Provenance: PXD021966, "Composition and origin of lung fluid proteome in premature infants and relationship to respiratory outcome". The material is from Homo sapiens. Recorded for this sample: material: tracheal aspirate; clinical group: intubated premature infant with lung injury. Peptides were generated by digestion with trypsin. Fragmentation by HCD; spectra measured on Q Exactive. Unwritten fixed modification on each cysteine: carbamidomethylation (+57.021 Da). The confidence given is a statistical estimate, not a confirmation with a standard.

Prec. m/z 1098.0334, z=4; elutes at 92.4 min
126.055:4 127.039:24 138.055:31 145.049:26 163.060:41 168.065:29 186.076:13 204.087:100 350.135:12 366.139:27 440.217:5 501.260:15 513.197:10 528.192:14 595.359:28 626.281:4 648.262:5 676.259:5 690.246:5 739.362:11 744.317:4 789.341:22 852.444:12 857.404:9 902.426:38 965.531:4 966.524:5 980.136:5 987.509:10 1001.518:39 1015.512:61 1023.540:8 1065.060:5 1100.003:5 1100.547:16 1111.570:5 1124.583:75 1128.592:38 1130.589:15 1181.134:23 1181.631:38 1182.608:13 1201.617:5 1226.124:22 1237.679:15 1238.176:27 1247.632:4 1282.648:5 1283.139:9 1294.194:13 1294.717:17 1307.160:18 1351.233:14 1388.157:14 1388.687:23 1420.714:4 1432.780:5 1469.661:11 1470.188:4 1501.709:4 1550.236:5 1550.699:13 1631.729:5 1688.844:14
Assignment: no reliable match
Measured neutral mass: 4388.104 Da